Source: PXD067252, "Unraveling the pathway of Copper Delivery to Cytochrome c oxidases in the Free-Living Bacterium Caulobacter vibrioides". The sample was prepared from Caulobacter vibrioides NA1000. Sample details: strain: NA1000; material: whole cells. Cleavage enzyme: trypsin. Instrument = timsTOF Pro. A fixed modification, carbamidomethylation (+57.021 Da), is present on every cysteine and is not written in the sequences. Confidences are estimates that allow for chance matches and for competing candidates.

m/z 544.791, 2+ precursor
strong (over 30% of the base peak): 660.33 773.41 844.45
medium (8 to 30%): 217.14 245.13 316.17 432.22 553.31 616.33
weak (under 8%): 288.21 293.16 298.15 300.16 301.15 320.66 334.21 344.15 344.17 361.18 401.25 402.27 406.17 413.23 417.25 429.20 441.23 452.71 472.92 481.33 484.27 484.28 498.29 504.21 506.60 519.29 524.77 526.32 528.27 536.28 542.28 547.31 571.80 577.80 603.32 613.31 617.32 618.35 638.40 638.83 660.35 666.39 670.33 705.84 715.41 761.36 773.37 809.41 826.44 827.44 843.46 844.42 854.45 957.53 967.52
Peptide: MIAIDLAEGR (50%); alternatively MLAIDLAEGR (50%)
Neutral mass: 1087.567 Da
Interpreted peaks, taking the likeliest candidate: 844.45 -> y8; 660.33 -> y6; 773.41 -> y7; 217.14 -> a2; 316.17 -> b3; 432.22 -> y4; 245.13 -> b2; 957.53 -> y9; 361.18 -> y3; 300.16 -> internal-AID; 826.44 -> y8-H2O; 528.27 -> y5-NH3; 429.20 -> internal-DLAE; 344.15 -> y3-NH3; 536.28 -> parent-NH3^2